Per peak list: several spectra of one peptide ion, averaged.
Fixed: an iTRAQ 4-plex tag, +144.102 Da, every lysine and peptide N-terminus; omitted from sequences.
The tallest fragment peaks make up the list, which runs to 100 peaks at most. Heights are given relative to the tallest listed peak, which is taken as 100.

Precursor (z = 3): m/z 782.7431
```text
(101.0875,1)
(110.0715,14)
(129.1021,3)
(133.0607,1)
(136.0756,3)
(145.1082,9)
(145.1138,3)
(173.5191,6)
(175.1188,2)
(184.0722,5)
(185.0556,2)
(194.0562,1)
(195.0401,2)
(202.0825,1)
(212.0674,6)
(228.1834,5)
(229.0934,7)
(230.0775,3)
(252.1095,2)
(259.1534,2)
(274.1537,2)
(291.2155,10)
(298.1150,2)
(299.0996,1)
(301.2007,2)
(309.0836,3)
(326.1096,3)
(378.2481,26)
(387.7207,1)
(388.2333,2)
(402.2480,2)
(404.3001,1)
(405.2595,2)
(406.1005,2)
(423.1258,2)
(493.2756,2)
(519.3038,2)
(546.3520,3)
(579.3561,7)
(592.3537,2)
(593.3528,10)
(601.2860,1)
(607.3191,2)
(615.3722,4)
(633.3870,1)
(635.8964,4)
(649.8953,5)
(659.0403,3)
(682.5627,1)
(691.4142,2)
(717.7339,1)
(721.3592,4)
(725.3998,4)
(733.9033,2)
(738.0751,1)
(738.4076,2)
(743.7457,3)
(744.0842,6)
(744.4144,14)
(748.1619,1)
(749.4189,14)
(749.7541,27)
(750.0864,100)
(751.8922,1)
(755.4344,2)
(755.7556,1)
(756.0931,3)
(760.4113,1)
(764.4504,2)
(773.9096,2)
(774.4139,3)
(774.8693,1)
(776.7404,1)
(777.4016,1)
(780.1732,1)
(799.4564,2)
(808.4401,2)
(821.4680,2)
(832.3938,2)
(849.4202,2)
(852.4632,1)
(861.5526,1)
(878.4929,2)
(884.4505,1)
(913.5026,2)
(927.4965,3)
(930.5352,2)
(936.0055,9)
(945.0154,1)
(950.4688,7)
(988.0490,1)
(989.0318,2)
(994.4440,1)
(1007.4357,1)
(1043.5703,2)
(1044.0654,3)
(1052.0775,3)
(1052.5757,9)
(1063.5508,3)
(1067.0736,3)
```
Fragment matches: y1 at 291.2155; y2 at 378.2481; y3 at 493.2756; y4 at 607.3191; y5 at 721.3592; y6 at 849.4202; y7 at 950.4688; y8 at 1063.5508; y10^2+ at 725.3998; b1 at 274.1537; b2 at 546.3520; b3 at 633.3870; y6-NH3 at 832.3938; y12-H3PO4^2+ at 808.4401; y14-H3PO4^2+ at 988.0490; b3-H2O at 615.3722; b5-H3PO4 at 799.4564; b6-H3PO4 at 913.5026; b6-NH3 at 994.4440; b7-H3PO4^2+ at 593.3528; b8-H3PO4^2+ at 649.8953; b10-H3PO4^2+ at 764.4504; b11-H3PO4^2+ at 821.4680; b12-H3PO4^2+ at 878.4929; b13-H3PO4^2+ at 936.0055; precursor-H3PO4^3+ at 750.0864; precursor-H2O^3+ at 776.7404; int(ND-CO) at 202.0825; int(NN) at 229.0934; int(ND) at 230.0775; whole tag at 145.1082
Peptide call: EKSPS(ph)NKITQNNDSK
Posterior probability: 75%
Other contenders: EKS(ph)PSNKITQNNDSK, probability 25%

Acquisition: Biological source: Plasmodium falciparum. The experiment used HCD for fragmentation.